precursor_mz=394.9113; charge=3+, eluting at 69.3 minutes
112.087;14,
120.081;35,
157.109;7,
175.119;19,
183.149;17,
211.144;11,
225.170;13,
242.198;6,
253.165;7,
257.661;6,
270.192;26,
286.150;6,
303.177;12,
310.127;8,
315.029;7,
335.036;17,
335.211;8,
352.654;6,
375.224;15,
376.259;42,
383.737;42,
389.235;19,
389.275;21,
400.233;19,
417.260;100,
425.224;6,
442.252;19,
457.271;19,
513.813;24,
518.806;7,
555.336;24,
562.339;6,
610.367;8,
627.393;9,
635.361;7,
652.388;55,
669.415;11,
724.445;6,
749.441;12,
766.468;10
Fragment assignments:
175.119 → y1
303.177 → y2
669.415 → y5
335.211 → y5++
766.468 → y6
383.737 → y6++
457.271 → y7++
513.813 → y8++
270.192 → b2
417.260 → b3
257.661 → b4++
724.445 → b6
157.109 → y1-H2O
286.150 → y2-NH3
442.252 → y3-NH3
555.336 → y4-NH3
652.388 → y5-NH3
749.441 → y6-NH3
375.224 → y6-NH3++
253.165 → b2-NH3
400.233 → b3-NH3
242.198 → a2
389.235 → prec-NH3+++
183.149 → PL-CO internal
211.144 → PL internal
112.087 → Imm-R-NH3
120.081 → Imm-F
Leading candidate: RLFPPLRQR
Assignment confidence: 0.99
Modified residues: none
Calculated mass: 1181.7145 Da
Mass error: -2.1 ppm
Share of listed intensity explained: 78%
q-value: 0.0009

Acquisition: Sample source (organism): Homo sapiens. Experimental condition: material: peripheral blood mononuclear cells; clinical group: acute myeloid leukemia; extract: HLA-bound peptides (immunoprecipitation). Was there a digestion step? No, the peptides were measured without protease treatment. Note that fragmentation was by HCD.